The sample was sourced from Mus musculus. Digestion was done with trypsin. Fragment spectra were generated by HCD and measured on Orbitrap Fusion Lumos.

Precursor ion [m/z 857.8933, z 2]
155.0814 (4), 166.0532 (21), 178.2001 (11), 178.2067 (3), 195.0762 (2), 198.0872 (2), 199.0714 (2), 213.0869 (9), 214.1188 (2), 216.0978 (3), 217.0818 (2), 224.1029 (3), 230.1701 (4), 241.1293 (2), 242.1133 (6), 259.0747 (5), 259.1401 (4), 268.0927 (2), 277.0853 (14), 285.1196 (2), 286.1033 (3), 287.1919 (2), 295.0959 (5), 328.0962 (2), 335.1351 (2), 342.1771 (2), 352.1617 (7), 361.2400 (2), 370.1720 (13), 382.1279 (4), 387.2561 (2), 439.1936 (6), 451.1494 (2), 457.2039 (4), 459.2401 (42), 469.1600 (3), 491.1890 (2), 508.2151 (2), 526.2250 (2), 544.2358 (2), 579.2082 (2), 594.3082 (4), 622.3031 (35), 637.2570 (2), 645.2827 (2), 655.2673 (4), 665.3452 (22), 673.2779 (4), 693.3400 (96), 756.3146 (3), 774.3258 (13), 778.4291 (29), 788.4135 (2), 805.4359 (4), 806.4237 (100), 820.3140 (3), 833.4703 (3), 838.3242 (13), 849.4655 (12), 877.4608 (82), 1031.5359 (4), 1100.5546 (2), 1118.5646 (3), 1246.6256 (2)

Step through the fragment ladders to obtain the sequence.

Precursor neutral mass is 1713.772 Da (m/z 857.8933, charge state 2+).

Starting from water plus a proton (19.018), the y series reads from the C-terminus:
y1 166.0532: +147.0354 = M(+15.99)
y2 295.0959: +129.0427 = E
y3 382.1279: +87.0320 = S
y4 469.1600: +87.0321 = S
y(n) 838.3242: +369.1642 = a stretch that the mass alone does not identify
Step from the final y ion to the whole peptide (MH+): 876.46 = a stretch that the mass alone does not identify

b ions: N-terminus first, starting mass one proton (1.007):
b1 287.1919: +286.1846 = G with the terminal +229.16
b3 459.2401: +172.0482 = possibly D + G (order not shown)
b4 622.3031: +163.0630 = Y
b5 693.3400: +71.0369 = A
b6 806.4237: +113.0837 = L/I
b7 877.4608: +71.0371 = A
b9 1031.5359: +154.0751 = possibly G + P (order not shown)
b10 1118.5646: +87.0287 = S
b11 1246.6256: +128.0610 = Q

These steps get as far as (+229.16)-G(172.0482 Da)YALA(154.0751 Da)SQSSEM(+15.99), leaving the gaps open. Read L as L or I.

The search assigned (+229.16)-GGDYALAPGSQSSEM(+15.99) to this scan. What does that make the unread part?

The gap of 172.0482 is GD, calculated 172.048.
The gap of 154.0751 is PG, calculated 154.074.
The whole peptide comes to 1713.772 Da, against 1713.772 measured.

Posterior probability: 99%
Annotated peaks: y1 (166.0532); y2 (295.0959); y3 (382.1279); y4 (469.1600); y8 (838.3242); b1 (287.1919); b3 (459.2401); b4 (622.3031); b5 (693.3400); b6 (806.4237); b7 (877.4608); b9 (1031.5359); b10 (1118.5646); b11 (1246.6256); y2-H2O (277.0853); y4-H2O (451.1494); y5-H2O (579.2082); y8-CH4SO (774.3258); y8-H2O (820.3140); b6-H2O (788.4135); b10-H2O (1100.5546); a4 (594.3082); a5 (665.3452); a6 (778.4291); a7 (849.4655); internal PG (155.0814); internal SQ-H2O (198.0872); internal SE-H2O (199.0714); internal SQ (216.0978); internal SE (217.0818); internal PGS-H2O (224.1029); internal PGS (242.1133); internal PGSQ (370.1720); internal PGSQS (457.2039); internal PGSQSS (544.2358); tag ion (230.1701)